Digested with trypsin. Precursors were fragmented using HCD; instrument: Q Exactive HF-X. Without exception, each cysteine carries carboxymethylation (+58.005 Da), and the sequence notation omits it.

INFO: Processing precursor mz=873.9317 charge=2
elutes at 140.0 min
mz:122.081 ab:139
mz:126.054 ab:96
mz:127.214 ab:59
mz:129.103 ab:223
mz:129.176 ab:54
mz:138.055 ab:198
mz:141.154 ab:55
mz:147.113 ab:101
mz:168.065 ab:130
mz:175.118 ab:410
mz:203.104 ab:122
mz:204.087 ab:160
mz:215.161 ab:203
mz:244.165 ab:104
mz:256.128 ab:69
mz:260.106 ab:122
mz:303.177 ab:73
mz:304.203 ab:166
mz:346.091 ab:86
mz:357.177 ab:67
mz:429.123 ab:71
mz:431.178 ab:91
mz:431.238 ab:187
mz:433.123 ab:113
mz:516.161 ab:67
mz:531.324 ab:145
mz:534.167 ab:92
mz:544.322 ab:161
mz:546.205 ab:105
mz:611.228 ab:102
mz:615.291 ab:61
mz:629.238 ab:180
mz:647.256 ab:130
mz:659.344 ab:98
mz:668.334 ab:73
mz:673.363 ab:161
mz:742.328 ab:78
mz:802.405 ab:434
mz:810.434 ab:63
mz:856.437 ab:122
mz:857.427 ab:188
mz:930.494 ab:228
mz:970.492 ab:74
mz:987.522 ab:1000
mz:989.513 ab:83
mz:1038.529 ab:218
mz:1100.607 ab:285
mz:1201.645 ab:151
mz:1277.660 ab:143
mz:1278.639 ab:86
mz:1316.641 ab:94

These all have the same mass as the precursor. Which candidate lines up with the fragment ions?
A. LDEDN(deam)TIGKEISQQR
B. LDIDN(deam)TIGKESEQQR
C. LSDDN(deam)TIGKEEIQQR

LSDDN(deam)TIGKEEIQQR, labeled C. Number of matched b and y ions: 5 for A, 4 for B and 14 for C.

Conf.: almost certain, 98%
Fragment ions: 175.118 (y1) | 303.177 (y2) | 346.091 (internal DDN(deam)) | 431.178 (b4) | 431.238 (y3) | 433.123 (internal SDDN(deam)) | 544.322 (y4) | 546.205 (b5) | 629.238 (b6-H2O) | 647.256 (b6) | 673.363 (y5) | 742.328 (b7-H2O) | 802.405 (y6) | 930.494 (y7) | 970.492 (y8-NH3) | 987.522 (y8) | 1100.607 (y9) | 1201.645 (y10) | 1316.641 (b12)